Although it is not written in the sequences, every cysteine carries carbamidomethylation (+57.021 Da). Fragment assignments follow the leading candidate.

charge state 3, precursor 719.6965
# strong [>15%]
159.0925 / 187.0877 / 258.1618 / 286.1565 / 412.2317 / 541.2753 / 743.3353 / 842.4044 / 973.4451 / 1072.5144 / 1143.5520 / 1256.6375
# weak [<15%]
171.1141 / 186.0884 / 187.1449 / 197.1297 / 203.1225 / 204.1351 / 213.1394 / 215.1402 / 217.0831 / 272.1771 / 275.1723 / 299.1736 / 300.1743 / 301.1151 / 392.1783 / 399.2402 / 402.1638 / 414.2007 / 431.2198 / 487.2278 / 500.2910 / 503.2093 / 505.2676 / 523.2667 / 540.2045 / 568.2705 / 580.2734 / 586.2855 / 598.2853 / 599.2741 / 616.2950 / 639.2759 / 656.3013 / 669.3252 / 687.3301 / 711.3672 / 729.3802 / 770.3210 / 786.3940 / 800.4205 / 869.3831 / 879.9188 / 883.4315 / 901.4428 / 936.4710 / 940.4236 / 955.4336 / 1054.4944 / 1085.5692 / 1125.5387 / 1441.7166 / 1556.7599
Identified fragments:
  204.1351 y2
  275.1723 y3
  412.2317 y4
  541.2753 y5
  656.3013 y6
  743.3353 y7
  842.4044 y8
  973.4451 y9
  487.2278 y9^2
  1072.5144 y10
  1143.5520 y11
  1256.6375 y12
  1441.7166 y14
  879.9188 y17^2
  936.4710 y18^2
  286.1565 b2
  399.2402 b3
  500.2910 b4
  901.4428 b8
  1085.5692 b10
  523.2667 y5-18
  639.2759 y6-17
  955.4336 y9-18
  1054.4944 y10-18
  1125.5387 y11-18
  883.4315 b8-18
  258.1618 a2
  171.1141 internal-AV
  186.0884 internal-GQ
  187.1449 internal-LT-28
  197.1297 internal-LT-18
  215.1402 internal-LT
  217.0831 internal-TD
  272.1771 internal-WL-28
  299.1736 internal-GQL
  300.1743 internal-WL
  301.1151 internal-DGQ
  402.1638 internal-TDGQ
  414.2007 internal-DGQL
  159.0925 immonium W
First choice: VWLTTDGQLAVMVSDEHAGK
Confidence: 99%
Competing matches: none close
PTMs: none
Intensity explained: 81%
Cleavages seen: 15 of 19
From protein: Fc gamma binding protein (FCGBP, A0A3Q2I7S8)
Location: 2645-2664

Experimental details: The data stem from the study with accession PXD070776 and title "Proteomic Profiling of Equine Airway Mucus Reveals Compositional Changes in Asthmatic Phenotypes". Source organism: Equus caballus. Conditions of this sample: material: airway mucus from bronchoalveolar lavage fluid; extract: Alcian Blue precipitated mucus pellet, FASP tryptic digest. Proteolysis was carried out with trypsin. Fragmentation by HCD; spectra measured on Q Exactive HF.